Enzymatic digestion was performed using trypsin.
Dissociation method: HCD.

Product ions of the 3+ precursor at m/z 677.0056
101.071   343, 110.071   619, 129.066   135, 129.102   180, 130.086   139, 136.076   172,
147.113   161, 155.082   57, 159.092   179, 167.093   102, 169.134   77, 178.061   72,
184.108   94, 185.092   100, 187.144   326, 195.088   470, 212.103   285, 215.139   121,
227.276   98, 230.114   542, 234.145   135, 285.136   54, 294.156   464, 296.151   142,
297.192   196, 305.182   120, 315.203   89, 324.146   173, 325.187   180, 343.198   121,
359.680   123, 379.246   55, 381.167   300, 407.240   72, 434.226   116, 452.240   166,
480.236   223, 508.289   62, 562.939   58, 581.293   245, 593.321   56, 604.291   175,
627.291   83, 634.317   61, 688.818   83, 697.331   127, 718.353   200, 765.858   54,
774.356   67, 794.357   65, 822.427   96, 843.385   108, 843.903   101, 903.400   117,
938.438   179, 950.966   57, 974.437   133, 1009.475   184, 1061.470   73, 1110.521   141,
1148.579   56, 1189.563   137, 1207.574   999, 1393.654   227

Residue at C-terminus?
Lysine [K].

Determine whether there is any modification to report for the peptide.
Negative.

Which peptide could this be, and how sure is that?
GATIVGHWPTAGYHFEASK (firm)

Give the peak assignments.
101.071: a2
110.071: imm. H
129.066: b2
129.102: y1-H2O
130.086: y1-NH3
136.076: imm. Y
147.113: y1
159.092: imm. W
167.093: internal GH-CO
187.144: internal TI-CO
195.088: internal GH
212.103: b3-H2O
215.139: internal TI
230.114: b3
234.145: y2
285.136: internal HF
294.156: internal VGH
296.151: internal HW-CO
305.182: y3
315.203: a4
324.146: internal HW
325.187: b4-H2O
343.198: b4
359.680: y6²⁺
381.167: internal GHW
407.240: internal IVGH
434.226: y4
480.236: internal VGHW
581.293: y5
604.291: y11²⁺
627.291: internal PTAGYH
634.317: y17³⁺
688.818: y12-NH3²⁺
697.331: y12²⁺
718.353: y6
765.858: y13²⁺
822.427: b8
843.903: y15²⁺
938.438: y8
950.966: y17²⁺
1009.475: y9
1110.521: y10
1148.579: b12
1189.563: y11-H2O
1207.574: y11
1393.654: y12